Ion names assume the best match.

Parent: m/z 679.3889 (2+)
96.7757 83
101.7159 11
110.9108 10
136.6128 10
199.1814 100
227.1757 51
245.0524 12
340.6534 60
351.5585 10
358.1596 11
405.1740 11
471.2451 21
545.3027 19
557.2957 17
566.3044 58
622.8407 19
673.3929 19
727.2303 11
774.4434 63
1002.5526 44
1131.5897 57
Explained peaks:
y(4)	545.30
y(5) +K	673.39
y(6) +T	774.44
y(8) +DI	1002.55
y(9) +E	1131.59
y(9)^2	566.30
y(10)^2 +I	622.84
b(2) +LI	227.18
b(4) +ED	471.25
y(9)-H2O^2	557.30
a(2)	199.18
internal IED	358.16
Proposed peptide: LIEDITKEQLR
Confidence in the match: 99%
Chemical formula: C59H104N16O20; Calculated mass: 1356.7613 Da; Error: +1.4 ppm; Share of listed intensity explained: 69%; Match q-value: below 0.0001; Source protein: Large ribosomal subunit protein bL19 (rplS, O31742); Position in protein: 4-14; Taxon: Bacillus subtilis; Precursor neutral mass: 1356.763 Da; Order not shown by the fragments: E8-R11

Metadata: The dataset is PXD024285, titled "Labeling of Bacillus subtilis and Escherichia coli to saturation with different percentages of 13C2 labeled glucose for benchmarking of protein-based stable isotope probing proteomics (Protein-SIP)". Species in the dataset: Escherichia coli and Bacillus subtilis subsp. subtilis 6051-HGW. The sample: strain: ATCC 6051; material: cells; medium: Bacillus minimal medium with glucose; treatment: glucose-2-13C labeling; dose: 0% 13C2 glucose (natural abundance). Proteins were cut into peptides with trypsin. Setup: Q Exactive Plus, HCD.